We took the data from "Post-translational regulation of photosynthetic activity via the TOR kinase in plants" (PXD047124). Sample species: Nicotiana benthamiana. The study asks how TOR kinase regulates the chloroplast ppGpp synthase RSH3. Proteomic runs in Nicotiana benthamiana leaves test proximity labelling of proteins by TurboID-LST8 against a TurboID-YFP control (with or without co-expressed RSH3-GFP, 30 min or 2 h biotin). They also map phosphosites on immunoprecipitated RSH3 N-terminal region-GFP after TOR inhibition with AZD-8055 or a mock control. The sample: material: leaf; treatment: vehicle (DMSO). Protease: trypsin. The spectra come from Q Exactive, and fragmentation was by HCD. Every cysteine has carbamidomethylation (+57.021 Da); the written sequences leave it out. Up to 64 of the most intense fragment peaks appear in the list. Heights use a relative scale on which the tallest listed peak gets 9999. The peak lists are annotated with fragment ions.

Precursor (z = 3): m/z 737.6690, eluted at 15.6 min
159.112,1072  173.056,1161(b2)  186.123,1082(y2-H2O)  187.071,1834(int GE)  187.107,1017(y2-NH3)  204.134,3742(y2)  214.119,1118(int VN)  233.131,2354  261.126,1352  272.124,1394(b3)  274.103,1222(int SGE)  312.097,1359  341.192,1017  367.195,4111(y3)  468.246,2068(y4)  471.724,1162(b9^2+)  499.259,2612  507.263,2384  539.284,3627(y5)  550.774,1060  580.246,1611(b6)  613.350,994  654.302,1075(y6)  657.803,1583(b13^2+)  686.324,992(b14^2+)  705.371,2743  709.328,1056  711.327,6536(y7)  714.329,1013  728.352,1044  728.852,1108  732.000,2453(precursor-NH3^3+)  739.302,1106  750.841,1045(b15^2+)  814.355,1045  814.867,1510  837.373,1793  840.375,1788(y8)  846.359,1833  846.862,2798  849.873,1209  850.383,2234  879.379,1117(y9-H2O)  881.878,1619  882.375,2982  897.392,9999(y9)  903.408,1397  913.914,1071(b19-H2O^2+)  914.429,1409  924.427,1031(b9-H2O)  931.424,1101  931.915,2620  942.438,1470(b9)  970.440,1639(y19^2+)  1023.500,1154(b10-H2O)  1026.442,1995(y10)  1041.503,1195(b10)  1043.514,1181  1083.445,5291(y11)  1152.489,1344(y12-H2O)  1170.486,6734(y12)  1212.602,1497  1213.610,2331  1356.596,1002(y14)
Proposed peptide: GDVNGHKFSVSGEGEGDATYGK, confident, 99%
Mods: none; Elemental formula: C93H139N27O36; Calculated mass: 2209.9876 Da; Precursor error: -1.1 ppm; Neutral mass: 2209.985 Da